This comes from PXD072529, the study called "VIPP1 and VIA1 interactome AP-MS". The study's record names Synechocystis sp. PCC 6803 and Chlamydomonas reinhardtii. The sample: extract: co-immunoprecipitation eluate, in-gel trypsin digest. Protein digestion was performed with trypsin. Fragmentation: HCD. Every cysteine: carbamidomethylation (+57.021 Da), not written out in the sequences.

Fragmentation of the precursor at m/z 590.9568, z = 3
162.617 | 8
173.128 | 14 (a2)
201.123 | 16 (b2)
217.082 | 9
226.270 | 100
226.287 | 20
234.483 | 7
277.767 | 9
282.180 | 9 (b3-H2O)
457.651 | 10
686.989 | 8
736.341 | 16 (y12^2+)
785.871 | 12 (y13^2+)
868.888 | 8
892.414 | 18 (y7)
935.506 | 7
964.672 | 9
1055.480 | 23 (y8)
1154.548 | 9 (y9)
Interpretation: LSVTSEVYDDKCNIK
Estimated confidence: 90%
Theoretical neutral mass: 1769.8506 Da | Mass error: -1.1 ppm | Matched intensity: 37% | Organism: Chlamydomonas reinhardtii | Precursor neutral mass: 1769.849 Da